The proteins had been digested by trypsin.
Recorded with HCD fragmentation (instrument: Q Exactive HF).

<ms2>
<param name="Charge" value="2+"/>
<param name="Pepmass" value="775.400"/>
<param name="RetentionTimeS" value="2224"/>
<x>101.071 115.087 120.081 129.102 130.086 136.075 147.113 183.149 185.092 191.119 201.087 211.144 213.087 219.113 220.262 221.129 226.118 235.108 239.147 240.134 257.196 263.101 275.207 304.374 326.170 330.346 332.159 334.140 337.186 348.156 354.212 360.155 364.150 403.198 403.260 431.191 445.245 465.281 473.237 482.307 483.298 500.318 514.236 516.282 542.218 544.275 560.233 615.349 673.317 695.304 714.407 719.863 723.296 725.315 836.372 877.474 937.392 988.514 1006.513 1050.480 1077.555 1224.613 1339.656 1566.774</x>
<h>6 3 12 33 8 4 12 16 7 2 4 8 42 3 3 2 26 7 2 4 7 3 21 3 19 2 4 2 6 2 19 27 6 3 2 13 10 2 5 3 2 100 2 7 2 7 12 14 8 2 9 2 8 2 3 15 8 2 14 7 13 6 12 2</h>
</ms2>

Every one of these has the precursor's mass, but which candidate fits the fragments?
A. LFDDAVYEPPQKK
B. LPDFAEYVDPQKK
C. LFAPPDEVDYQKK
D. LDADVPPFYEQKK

B
For the b and y ions, the match counts are 6 for A, 18 for B, 3 for C and 3 for D.

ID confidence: near certain
Peak annotations:
- 101.071: immonium Q
- 120.081: immonium F
- 129.102: y1-H2O
- 130.086: y1-NH3
- 136.075: immonium Y
- 147.113: y1
- 183.149: a2
- 185.092: int. PD-CO
- 191.119: int. FA-CO
- 201.087: int. AE
- 211.144: b2
- 213.087: int. PD
- 219.113: int. FA
- 226.118: int. PQ
- 235.108: int. DF-CO
- 257.196: y2-H2O
- 263.101: int. DF
- 275.207: y2
- 326.170: b3
- 334.140: int. DFA
- 348.156: int. FAE
- 354.212: int. PQK
- 360.155: int. PDF
- 364.150: int. AEY
- 403.260: y3
- 431.191: int. PDFA
- 445.245: a4
- 473.237: b4
- 482.307: y4-H2O
- 483.298: y4-NH3
- 500.318: y4
- 516.282: a5
- 544.275: b5
- 560.233: int. PDFAE
- 615.349: y5
- 673.317: b6
- 714.407: y6
- 723.296: int. PDFAEY
- 836.372: b7
- 877.474: y7
- 988.514: y8-H2O
- 1006.513: y8
- 1050.480: b9
- 1077.555: y9
- 1224.613: y10
- 1339.656: y11